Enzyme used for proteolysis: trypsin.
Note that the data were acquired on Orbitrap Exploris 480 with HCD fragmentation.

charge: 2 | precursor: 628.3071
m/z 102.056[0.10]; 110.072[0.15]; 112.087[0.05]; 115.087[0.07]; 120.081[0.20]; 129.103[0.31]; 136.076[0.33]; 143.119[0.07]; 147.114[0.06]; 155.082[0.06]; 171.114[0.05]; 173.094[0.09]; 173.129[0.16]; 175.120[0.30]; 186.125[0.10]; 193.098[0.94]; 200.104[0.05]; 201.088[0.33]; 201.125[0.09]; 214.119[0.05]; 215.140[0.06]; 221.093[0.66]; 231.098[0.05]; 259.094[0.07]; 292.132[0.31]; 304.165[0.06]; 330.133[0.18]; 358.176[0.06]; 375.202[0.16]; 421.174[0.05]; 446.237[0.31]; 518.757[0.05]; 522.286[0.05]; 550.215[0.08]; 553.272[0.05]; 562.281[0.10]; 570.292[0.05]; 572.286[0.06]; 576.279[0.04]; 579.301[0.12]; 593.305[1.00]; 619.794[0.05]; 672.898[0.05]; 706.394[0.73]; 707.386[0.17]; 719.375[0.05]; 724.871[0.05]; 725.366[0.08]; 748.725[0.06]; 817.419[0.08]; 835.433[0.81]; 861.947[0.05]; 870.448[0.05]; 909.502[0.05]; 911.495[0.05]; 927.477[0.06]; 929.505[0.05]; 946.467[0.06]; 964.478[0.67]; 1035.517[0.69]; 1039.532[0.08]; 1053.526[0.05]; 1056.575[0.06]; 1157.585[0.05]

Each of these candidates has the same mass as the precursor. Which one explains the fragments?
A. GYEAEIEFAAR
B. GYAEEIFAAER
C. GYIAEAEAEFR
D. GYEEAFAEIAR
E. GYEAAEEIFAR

Candidate B.

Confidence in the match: 0.99
Interpreted peaks: 175.120 is y1 | 304.165 is y2 | 375.202 is y3 | 446.237 is y4 | 593.305 is y5 | 706.394 is y6 | 835.433 is y7 | 964.478 is y8 | 1035.517 is y9 | 221.093 is b2 | 292.132 is b3 | 421.174 is b4 | 550.215 is b5 | 358.176 is y3-NH3 | 576.279 is y5-NH3 | 817.419 is y7-H2O | 946.467 is y8-H2O | 193.098 is a2 | 619.794 is p-NH3^2 | 173.094 is int AE-CO | 201.088 is int AE | 231.098 is int EE-CO | 259.094 is int EE | 330.133 is int AEE | 102.056 is Imm-E | 112.087 is Imm-R-NH3 | 120.081 is Imm-F | 136.076 is Imm-Y